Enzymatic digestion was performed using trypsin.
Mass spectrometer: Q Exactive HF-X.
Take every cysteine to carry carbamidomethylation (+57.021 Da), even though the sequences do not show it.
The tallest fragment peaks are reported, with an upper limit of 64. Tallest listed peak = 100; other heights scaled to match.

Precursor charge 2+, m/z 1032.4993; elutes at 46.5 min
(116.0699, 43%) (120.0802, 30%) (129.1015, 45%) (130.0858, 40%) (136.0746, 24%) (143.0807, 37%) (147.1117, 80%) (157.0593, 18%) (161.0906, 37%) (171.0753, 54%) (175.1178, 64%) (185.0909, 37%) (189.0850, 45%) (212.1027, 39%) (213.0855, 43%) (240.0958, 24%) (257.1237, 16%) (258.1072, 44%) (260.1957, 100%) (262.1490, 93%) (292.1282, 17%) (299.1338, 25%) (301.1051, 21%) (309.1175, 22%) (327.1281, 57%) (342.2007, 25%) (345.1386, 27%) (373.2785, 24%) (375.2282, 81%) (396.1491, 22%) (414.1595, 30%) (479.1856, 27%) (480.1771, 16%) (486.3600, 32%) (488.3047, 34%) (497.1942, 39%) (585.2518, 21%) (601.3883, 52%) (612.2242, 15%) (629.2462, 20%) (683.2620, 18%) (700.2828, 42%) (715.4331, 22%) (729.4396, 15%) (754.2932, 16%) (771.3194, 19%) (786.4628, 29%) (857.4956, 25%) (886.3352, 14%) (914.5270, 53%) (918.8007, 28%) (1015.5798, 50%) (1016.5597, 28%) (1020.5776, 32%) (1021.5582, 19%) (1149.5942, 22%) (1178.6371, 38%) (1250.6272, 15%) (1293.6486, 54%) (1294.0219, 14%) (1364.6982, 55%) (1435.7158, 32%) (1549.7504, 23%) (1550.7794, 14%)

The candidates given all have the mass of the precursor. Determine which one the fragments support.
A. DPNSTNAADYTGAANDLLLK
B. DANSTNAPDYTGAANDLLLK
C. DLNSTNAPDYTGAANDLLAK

Candidate A. Matched b and y ions by option: 20 for A, 13 for B and 1 for C.

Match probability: 0.99
Interpreted peaks: {"y1": 147.1117, "y2": 260.1957, "y3": 373.2785, "y4": 486.3600, "y5": 601.3883, "y6": 715.4331, "y7": 786.4628, "y8": 857.4956, "y9": 914.5270, "y10": 1015.5798, "y11": 1178.6371, "y12": 1293.6486, "y13": 1364.6982, "y14": 1435.7158, "y15": 1549.7504, "b2": 213.0855, "b3": 327.1281, "b4": 414.1595, "b6": 629.2462, "b7": 700.2828, "b8": 771.3194, "b9": 886.3352, "y1-H2O": 129.1015, "y1-NH3": 130.0858, "b3-H2O": 309.1175, "b4-H2O": 396.1491, "b5-H2O": 497.1942, "b6-NH3": 612.2242, "b7-NH3": 683.2620, "b8-NH3": 754.2932, "a2": 185.0909, "a3": 299.1338, "AA internal": 143.0807, "ST-CO internal": 161.0906, "ST-H2O internal": 171.0753, "ST internal": 189.0850, "PN internal": 212.1027, "NAA internal": 257.1237, "AAD internal": 258.1072, "DLL internal": 342.2007, "Imm-Y": 136.0746}